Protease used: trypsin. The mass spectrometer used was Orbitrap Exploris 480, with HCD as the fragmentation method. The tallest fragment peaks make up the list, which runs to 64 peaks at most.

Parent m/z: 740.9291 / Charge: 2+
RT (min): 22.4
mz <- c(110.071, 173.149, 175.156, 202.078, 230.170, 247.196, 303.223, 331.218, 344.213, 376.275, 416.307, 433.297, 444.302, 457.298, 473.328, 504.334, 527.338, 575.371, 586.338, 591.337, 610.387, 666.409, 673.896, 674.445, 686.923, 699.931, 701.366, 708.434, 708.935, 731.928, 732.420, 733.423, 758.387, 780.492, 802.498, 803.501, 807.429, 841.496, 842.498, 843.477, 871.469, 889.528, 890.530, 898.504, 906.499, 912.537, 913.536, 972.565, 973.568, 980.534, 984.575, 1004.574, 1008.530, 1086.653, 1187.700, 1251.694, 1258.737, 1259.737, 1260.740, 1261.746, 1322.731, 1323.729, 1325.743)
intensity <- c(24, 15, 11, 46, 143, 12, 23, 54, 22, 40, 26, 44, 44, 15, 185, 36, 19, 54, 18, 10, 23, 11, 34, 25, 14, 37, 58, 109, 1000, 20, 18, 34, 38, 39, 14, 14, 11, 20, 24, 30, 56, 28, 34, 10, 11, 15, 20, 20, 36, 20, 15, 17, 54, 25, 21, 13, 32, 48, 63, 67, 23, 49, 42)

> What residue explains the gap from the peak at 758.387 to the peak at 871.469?
The gap comes to 113.082. The residue that fits is leucine or isoleucine (L/I), residue mass 113.084.

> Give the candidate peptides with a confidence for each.
(+229.16)-NLEDGIHPK(+229.16)
Posterior probability: 0.99

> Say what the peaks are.
- 473.33: y_2
- 230.17: intact tag
- 701.37: b_4
- 871.47: b_6
- 1008.53: b_7
- 376.28: y_1
- 780.49: y_5
- 758.39: b_5
- 843.48: a_6
- 110.07: imm H
- 610.39: y_3
- 344.21: b_1
- 731.93: precursor-18^2+
- 980.53: a_7
- 732.42: precursor-17^2+
- 586.34: b_3
- 457.30: b_2

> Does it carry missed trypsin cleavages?
The peptide contains none.

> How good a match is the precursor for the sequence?
Compared with the calculated m/z (740.9298), the error amounts to -1.0 ppm.

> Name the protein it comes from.
TonB-dependent receptor (EU348_06015, A0A411DK81, Chryseobacterium indologenes), residues 302 to 310 (not unique: other genes encoding it, 4).

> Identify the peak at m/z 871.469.
That's b_6 at m/z 871.469, in other words the first 6 residues (NLEDGI), charge 1+.